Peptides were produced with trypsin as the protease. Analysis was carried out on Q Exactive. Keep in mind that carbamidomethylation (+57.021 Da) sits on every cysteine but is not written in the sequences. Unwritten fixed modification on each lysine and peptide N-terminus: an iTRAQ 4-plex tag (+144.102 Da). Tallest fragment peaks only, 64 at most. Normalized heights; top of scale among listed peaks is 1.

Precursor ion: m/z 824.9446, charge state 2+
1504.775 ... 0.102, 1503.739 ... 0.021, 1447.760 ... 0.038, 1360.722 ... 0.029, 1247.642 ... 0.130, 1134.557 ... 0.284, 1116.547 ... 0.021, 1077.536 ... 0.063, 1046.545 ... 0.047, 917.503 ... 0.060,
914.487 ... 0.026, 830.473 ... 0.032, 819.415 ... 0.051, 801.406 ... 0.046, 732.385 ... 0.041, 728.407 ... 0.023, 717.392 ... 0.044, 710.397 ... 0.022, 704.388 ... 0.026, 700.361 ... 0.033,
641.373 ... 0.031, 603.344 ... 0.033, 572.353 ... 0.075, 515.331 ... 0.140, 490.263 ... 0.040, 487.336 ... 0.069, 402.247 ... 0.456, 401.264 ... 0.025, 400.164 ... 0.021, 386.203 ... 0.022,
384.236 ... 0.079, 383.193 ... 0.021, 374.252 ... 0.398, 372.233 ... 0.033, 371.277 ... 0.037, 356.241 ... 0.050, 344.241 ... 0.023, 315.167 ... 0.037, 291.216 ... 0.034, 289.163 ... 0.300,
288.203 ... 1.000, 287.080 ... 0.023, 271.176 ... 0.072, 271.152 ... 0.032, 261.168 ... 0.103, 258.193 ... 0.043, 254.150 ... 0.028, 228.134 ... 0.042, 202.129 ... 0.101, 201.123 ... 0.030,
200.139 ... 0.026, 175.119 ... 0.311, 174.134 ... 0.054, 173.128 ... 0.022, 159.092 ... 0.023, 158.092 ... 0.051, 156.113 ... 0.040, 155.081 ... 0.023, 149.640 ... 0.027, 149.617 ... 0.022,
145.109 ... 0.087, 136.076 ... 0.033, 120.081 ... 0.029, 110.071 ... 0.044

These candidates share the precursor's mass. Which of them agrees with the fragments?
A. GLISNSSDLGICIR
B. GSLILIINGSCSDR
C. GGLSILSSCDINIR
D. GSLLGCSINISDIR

Candidate D, GSLLGCSINISDIR.

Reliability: confident
Fragment annotation: [(145.11, "whole tag"), (158.09, "y1-NH3+"), (173.13, "int SL-CO"), (174.13, "a1+"), (175.12, "y1+"), (200.14, "int IN-CO"), (201.12, "int SL"), (202.13, "b1+"), (228.13, "int IN"), (261.17, "a2+"), (271.15, "b2-H2O+"), (271.18, "y2-NH3+"), (288.20, "y2+"), (289.16, "b2+"), (315.17, "int SIN"), (374.25, "a3+"), (384.24, "b3-H2O+"), (386.20, "y3-NH3+"), (402.25, "b3+"), (487.34, "a4+"), (490.26, "y4+"), (515.33, "b4+"), (572.35, "b5+"), (603.34, "y5+"), (700.36, "y6-NH3+"), (704.39, "a6+"), (717.39, "y6+"), (732.39, "b6+"), (801.41, "b7-H2O+"), (819.42, "b7+"), (830.47, "y7+"), (914.49, "b8-H2O+"), (917.50, "y8+"), (1046.55, "b9+"), (1077.54, "y9+"), (1116.55, "y10-H2O+"), (1134.56, "y10+"), (1247.64, "y11+"), (1360.72, "y12+"), (1447.76, "y13+")]